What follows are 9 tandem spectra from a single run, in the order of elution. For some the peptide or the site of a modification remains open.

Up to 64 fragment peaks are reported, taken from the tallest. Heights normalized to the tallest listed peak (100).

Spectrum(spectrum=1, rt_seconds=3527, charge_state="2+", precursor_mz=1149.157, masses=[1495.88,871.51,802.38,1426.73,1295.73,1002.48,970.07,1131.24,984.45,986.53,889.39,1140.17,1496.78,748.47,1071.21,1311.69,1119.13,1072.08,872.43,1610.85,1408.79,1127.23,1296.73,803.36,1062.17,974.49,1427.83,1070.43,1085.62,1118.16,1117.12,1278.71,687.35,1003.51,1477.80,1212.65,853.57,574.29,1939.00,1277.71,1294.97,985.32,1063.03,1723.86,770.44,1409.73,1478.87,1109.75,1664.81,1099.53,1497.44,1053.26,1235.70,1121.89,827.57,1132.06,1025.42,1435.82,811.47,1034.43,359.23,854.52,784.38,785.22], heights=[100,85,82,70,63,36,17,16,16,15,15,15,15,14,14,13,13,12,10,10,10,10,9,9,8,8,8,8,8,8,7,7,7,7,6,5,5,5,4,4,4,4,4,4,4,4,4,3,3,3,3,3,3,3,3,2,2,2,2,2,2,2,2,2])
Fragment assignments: 770.44 is y4; 871.51 is y5 +T; 986.53 is y6 +D; 1085.62 is y7 +V; 1295.73 is y9 +PL; 1408.79 is y10 +L; 1495.88 is y11 +S; 748.47 is y11²⁺; 1610.85 is y12 +D; 1939.00 is y15 +TNL; 970.07 is y15²⁺; 359.23 is b1 +[TMT6plex]-E; 574.29 is b3 +TN; 687.35 is b4 +L; 802.38 is b5 +D; 889.39 is b6 +S; 1002.48 is b7 +L; 1099.53 is b8 +P; 1212.65 is b9 +L; 1311.69 is b10 +V; 1426.73 is b11 +D; 1664.81 is b13 +TH; 1277.71 is y9-H2O; 1278.71 is y9-NH3; 1477.80 is y11-H2O; 784.38 is b5-H2O; 984.45 is b7-H2O; 974.49 is a7; 1140.17 is parent-H2O²⁺; 803.36 is b5 13C; 1003.51 is b7 13C; 1296.73 is y9 13C; 1427.83 is b11 13C; 1496.78 is y11 13C
Leading candidate: [TMT6plex]-ETNLDSLPLVDTHSK[TMT6plex]R[Methyl], probability 75%

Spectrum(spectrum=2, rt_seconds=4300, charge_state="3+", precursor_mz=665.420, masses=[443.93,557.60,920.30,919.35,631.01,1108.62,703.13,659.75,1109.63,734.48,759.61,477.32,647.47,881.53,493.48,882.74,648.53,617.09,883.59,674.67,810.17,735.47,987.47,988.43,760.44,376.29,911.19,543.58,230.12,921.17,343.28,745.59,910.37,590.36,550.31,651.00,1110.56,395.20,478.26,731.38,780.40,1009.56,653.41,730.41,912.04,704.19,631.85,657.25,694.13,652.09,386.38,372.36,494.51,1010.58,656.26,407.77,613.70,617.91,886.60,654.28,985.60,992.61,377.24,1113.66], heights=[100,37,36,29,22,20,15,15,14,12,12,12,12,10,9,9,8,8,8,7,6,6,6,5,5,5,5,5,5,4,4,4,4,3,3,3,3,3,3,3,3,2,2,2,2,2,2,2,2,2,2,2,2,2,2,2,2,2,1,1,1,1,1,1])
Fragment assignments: no assignments
Leading candidate: unidentified

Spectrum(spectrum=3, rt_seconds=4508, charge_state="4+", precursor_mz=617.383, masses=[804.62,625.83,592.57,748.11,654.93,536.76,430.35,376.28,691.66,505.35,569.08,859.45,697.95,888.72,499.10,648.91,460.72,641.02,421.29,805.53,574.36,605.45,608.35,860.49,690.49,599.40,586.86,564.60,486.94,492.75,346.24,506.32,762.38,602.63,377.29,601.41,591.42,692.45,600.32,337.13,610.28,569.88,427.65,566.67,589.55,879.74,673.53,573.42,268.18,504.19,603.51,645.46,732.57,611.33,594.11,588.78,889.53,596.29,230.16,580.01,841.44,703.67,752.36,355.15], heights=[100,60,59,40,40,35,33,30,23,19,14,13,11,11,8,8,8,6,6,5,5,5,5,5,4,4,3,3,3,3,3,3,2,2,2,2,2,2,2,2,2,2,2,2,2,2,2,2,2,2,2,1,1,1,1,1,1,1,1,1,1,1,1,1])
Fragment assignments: no assignments
Leading candidate: not identified

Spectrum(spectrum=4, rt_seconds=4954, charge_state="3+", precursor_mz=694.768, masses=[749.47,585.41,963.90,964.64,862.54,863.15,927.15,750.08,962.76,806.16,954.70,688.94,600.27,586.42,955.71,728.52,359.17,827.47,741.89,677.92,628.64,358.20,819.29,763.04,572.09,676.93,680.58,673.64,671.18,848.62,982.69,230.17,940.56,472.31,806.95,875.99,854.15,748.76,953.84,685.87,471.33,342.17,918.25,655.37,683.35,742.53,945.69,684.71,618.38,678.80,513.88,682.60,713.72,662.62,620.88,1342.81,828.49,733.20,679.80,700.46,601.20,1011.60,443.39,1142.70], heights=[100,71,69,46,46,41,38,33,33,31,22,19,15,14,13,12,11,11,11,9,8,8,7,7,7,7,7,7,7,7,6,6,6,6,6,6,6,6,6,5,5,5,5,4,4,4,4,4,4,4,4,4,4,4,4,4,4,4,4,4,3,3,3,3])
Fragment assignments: no assignments
Leading candidate: not identified

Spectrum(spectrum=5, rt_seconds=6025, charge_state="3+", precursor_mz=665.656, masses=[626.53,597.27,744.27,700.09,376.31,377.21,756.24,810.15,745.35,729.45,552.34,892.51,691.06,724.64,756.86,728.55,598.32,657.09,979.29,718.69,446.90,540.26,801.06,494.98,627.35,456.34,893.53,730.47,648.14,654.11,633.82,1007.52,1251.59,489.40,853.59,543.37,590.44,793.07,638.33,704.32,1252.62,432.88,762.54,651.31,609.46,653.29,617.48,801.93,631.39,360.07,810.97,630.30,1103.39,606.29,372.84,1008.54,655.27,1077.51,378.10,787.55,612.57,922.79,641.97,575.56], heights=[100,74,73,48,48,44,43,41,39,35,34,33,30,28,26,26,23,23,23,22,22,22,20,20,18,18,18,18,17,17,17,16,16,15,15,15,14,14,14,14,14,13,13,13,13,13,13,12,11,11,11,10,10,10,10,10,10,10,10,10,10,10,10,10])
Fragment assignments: 377.21 is y3 +SN[Deamidated]R; 540.26 is y4 +Y; 597.27 is y5 +G; 744.27 is y6 +F; 372.84 is y6²⁺; 494.98 is y8²⁺ +N[Deamidated]E; 1103.39 is y9 +D; 552.34 is y9²⁺; 633.82 is y10²⁺ +Y; 456.34 is b2 +[TMT6plex]-LI; 543.37 is b3 +S; 729.45 is b4 +W; 892.51 is b5 +Y; 1007.52 is b6 +D; 1251.59 is b8 +N[Deamidated]E; 626.53 is b8²⁺; 700.09 is b9²⁺ +F; 728.55 is b10²⁺ +G; 810.15 is b11²⁺ +Y; 853.59 is b12²⁺ +S; 617.48 is b8-H2O²⁺; 801.06 is b11-H2O²⁺; 378.10 is y3 13C; 598.32 is y5 13C; 730.47 is b4 13C; 745.35 is y6 13C; 893.53 is b5 13C; 1008.54 is b6 13C; 1252.62 is b8 13C
Leading candidate: [TMT6plex]-LISWYDN[Deamidated]EFGYSN[Deamidated]R, probability 90%

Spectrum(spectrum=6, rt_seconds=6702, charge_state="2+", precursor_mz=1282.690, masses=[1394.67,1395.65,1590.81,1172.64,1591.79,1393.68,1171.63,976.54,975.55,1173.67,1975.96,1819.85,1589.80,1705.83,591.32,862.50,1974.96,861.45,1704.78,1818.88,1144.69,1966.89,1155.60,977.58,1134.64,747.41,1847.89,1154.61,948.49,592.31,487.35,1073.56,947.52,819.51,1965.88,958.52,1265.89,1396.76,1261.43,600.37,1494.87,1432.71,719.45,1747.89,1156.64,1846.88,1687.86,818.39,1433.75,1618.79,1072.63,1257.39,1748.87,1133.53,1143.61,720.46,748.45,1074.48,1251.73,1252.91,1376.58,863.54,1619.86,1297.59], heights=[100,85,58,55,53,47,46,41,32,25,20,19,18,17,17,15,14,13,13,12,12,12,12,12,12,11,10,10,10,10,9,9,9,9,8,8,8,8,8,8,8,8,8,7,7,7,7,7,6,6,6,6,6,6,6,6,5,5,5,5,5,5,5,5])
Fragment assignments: 591.32 is y5; 818.39 is y7 +VQ; 947.52 is y8 +E; 1133.53 is y9 +W; 1393.68 is y11 +PY; 1589.80 is y13 +PV; 487.35 is b3 +[TMT6plex]-GIS; 600.37 is b4 +L; 747.41 is b5 +F; 861.45 is b6 +N; 975.55 is b7 +N; 1072.63 is b8 +P; 1171.63 is b9 +V; 1376.58 is y11-NH3; 958.52 is b7-NH3; 1154.61 is b9-NH3; 1251.73 is b10-NH3; 1143.61 is a9; 748.45 is b5 13C
Leading candidate: [TMT6plex]-GISLFNNPVPYWEVQPATFR, probability 99%

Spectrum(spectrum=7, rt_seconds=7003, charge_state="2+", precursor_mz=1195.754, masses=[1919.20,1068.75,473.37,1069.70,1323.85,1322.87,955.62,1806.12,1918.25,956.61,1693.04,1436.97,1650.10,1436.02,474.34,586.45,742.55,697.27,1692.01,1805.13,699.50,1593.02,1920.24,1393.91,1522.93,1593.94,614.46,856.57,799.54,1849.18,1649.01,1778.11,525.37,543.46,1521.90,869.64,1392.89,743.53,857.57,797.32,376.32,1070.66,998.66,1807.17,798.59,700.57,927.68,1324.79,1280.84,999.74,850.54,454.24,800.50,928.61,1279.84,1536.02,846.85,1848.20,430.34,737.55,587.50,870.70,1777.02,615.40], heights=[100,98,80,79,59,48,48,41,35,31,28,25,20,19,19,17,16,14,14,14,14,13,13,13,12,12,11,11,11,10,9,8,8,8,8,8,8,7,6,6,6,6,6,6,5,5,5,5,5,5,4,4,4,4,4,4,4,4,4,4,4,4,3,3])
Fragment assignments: 376.32 is y1 +K[TMT6plex]; 473.37 is y2 +P; 586.45 is y3 +L; 699.50 is y4 +L; 798.59 is y5 +V; 869.64 is y6 +A; 998.66 is y7 +Q[Deamidated]; 1322.87 is y10 +PNI; 1436.02 is y11 +L; 1649.01 is y14 +GGV; 1848.20 is y16 +AQ; 430.34 is b2 +[TMT6plex]-VT; 543.46 is b3 +I; 614.46 is b4 +A; 742.55 is b5 +Q; 799.54 is b6 +G; 856.57 is b7 +G; 955.62 is b8 +V; 1068.75 is b9 +L; 1279.84 is b11 +PN; 1392.89 is b12 +I; 1521.90 is b13 +Q[Deamidated]; 1593.02 is b14 +A; 1692.01 is b15 +V; 1805.13 is b16 +L; 1918.25 is b17 +L; 525.37 is b3-H2O; 927.68 is a8; 474.34 is y2 13C; 587.50 is y3 13C; 615.40 is b4 13C; 700.57 is y4 13C; 743.53 is b5 13C; 800.50 is b6 13C; 857.57 is b7 13C; 870.70 is y6 13C; 956.61 is b8 13C; 1069.70 is b9 13C; 1593.94 is b14 13C
Leading candidate: [TMT6plex]-VTIAQGGVLPNIQ[Deamidated]AVLLPK[TMT6plex], probability 85% / [TMT6plex]-VTIAQGGVLPN[Deamidated]IQAVLLPK[TMT6plex], probability 15%

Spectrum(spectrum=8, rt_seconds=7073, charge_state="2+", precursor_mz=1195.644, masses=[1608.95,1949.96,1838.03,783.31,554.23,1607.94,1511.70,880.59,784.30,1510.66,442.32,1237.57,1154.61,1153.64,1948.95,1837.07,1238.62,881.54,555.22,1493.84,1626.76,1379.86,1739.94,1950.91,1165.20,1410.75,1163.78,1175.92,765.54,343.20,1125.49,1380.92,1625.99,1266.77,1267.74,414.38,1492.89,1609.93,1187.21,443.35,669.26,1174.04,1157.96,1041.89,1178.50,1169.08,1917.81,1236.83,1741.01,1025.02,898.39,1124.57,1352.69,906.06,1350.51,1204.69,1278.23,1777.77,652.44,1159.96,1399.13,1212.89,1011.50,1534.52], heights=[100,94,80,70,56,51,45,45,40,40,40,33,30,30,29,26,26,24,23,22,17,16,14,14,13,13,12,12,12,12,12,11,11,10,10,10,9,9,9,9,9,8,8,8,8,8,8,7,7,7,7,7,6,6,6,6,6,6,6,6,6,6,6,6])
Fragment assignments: 554.23 is y4; 669.26 is y5 +N[Deamidated]; 783.31 is y7 +GG; 898.39 is y8 +D; 1011.50 is y9 +I; 1124.57 is y10 +I; 1237.57 is y11 +I; 1352.69 is y12 +D; 1510.66 is y14 +TG; 1948.95 is y18; 343.20 is b1 +[TMT6plex]-L; 442.32 is b2 +V; 652.44 is b4 +PL; 765.54 is b5 +L; 880.59 is b6 +D; 1153.64 is b9 +TGD; 1266.77 is b10 +I; 1379.86 is b11 +I; 1492.89 is b12 +I; 1607.94 is b13 +D; 1837.07 is b16 +GGN[Deamidated]; 414.38 is a2; 443.35 is b2 13C; 555.22 is y4 13C; 784.30 is y7 13C; 881.54 is b6 13C; 1238.62 is y11 13C; 1267.74 is b10 13C; 1380.92 is b11 13C; 1511.70 is y14 13C
Leading candidate: [TMT6plex]-LVPLLDTGDIIIDGGN[Deamidated]SEYR, probability 98%

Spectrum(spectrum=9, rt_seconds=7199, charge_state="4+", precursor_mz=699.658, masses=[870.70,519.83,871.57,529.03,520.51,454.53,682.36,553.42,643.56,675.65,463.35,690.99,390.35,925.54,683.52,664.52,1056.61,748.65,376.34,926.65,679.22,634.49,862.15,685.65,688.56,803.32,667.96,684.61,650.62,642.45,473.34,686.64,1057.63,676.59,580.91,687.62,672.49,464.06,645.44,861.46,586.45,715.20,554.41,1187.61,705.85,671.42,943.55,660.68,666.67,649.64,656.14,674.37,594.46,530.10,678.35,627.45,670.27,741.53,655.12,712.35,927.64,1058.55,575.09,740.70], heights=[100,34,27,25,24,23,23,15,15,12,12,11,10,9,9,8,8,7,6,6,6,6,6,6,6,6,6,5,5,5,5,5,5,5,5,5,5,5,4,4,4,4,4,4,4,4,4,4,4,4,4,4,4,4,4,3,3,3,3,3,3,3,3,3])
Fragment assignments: 376.34 is y1 +K[TMT6plex]; 682.36 is y3 +E[Methyl]Y; 870.70 is y13²⁺; 642.45 is b4; 741.53 is b5 +V; 943.55 is b7 +TT; 1056.61 is b8 +I; 925.54 is b7-H2O; 519.83 is b8-H2O²⁺; 675.65 is b11-H2O²⁺; 529.03 is b8²⁺ or b3; 683.52 is y3 13C; 926.65 is b7-H2O 13C
Leading candidate: [TMT6plex]-LGEIVTTIPTIGFNVETVE[Methyl]YK[TMT6plex], probability 25%

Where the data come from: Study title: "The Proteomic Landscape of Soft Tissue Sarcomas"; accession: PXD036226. The specimen is from Homo sapiens. Sample conditions: material: formalin-fixed paraffin-embedded tumour tissue; clinical group: soft tissue sarcoma; mixed: 10 sarcoma patient samples plus pooled reference; fraction: high-pH fraction 04. Protease used: trypsin. Acquisition details: instrument Orbitrap Fusion Lumos, fragmentation CID. The fragment scans are low resolution (about ±0.5 m/z).